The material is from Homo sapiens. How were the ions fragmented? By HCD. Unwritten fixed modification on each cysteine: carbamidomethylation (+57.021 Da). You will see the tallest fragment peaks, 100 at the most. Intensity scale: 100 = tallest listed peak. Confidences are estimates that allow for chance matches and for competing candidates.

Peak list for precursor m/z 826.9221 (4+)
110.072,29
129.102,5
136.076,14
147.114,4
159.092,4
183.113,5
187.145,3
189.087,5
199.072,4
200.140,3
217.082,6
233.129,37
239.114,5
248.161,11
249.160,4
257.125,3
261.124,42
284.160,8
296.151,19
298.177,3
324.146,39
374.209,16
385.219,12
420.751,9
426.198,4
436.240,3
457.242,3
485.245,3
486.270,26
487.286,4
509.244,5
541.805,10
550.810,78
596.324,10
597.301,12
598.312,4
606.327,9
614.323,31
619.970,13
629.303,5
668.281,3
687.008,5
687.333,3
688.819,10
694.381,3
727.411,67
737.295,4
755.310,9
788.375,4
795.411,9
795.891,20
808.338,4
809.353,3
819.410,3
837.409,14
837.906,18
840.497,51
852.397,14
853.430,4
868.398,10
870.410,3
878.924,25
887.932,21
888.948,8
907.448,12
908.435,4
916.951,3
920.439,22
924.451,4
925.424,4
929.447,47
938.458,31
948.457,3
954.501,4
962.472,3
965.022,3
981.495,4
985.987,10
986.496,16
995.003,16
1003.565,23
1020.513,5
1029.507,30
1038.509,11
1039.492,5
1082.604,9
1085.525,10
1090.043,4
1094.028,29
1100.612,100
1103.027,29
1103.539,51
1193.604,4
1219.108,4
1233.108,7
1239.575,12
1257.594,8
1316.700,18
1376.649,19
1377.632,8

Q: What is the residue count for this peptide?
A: 29 residues in total.

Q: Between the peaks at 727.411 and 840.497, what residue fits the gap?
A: Gap: 113.086 | Match: leucine or isoleucine (L/I) | Residue mass: 113.084

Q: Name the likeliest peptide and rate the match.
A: HWTENSLGNSLHPTVTTISEPYIIQTHTK, 0.99

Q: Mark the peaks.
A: {"147.114": "y1", "248.161": "y2", "385.219": "y3", "486.270": "y4", "614.323": "y5", "727.411": "y6", "840.497": "y7", "420.751": "y7++", "1003.565": "y8", "1100.612": "y9", "550.810": "y9++", "1316.700": "y11", "965.022": "y17++", "324.146": "b2", "668.281": "b5", "755.310": "b6", "868.398": "b7", "925.424": "b8", "1239.575": "b11", "1376.649": "b12", "688.819": "b12++", "837.409": "b15++", "887.932": "b16++", "938.458": "b17++", "995.003": "b18++", "1038.509": "b19++", "1103.027": "b20++", "1233.108": "b22++", "129.102": "y1-H2O", "596.324": "y5-H2O", "597.301": "y5-NH3", "1082.604": "y9-H2O", "541.805": "y9-H2O++", "606.327": "y10-H2O++", "737.295": "b6-H2O", "878.924": "b16-H2O++", "929.447": "b17-H2O++", "985.987": "b18-H2O++", "986.496": "b18-NH3++", "1029.507": "b19-H2O++", "1094.028": "b20-H2O++", "296.151": "a2", "189.087": "int(SE-CO)", "199.072": "int(SE-H2O)", "217.082": "int(SE)", "233.129": "int(PY-CO)", "239.114": "int(TH)", "261.124": "int(PY)", "298.177": "int(PTV)", "374.209": "int(PYI)", "110.072": "imm(H)", "136.076": "imm(Y)", "159.092": "imm(W)", "837.906": "b15++ isotope", "1103.539": "b20++ isotope"}

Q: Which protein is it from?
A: Leucine-rich repeat-containing protein 4 (LRRC4, Q9HBW1), residues 617 to 645.

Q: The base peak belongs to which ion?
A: The identity of the m/z 1100.612 peak is y9: the last 9 residues (PYIIQTHTK), charge 1+.

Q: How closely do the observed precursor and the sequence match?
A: The calculated m/z is 826.9204, so the error is +2.1 ppm.